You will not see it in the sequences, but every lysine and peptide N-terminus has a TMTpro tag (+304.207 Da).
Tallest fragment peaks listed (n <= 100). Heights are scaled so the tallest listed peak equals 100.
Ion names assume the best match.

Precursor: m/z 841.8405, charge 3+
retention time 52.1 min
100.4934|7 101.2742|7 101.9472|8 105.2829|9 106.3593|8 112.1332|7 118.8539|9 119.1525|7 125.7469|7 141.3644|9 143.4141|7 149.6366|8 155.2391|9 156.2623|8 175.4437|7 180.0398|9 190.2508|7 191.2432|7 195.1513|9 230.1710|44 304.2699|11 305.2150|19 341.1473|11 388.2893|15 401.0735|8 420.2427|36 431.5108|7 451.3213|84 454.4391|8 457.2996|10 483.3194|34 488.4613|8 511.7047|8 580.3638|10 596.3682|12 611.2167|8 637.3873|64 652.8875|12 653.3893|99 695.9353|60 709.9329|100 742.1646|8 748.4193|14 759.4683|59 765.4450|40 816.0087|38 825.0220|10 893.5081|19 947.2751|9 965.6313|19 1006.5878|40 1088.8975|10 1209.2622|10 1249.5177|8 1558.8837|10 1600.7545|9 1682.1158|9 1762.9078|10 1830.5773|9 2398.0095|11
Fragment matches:
709.9329 → b7^2+
653.3893 → b6^2+
451.3213 → y1
637.3873 → y3
759.4683 → b8^2+
1006.5878 → y6
765.4450 → y4
816.0087 → b9^2+
420.2427 → b1
483.3194 → b3^2+
305.2150 → tag ion
893.5081 → y5
965.6313 → b3
748.4193 → y4-NH3
596.3682 → b5^2+
341.1473 → internal PEN
1558.8837 → y11
580.3638 → y2
Suggested sequence: DLKPENIVLQQGEK - 0.99
Modifications: only the fixed ones | Precursor error: +4.2 ppm | Explained intensity: 61% | Backbone bonds with an ion: 11 of 13 | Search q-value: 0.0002 | Source protein: Inhibitor of nuclear factor kappa-B kinase subunit beta (Ikbkb, O88351) | Protein positions: 145-158 | Residues the ladder does not order: L2-K3, P4-E5

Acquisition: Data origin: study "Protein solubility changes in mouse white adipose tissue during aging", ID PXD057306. Sample source (organism): Mus musculus. Sample details: run type: fraction series; material: white adipose tissue; fraction: basic pH reverse phase fraction 34. Digest: trypsin. The fragmentation method was HCD, and the measurements were made on Q Exactive HF.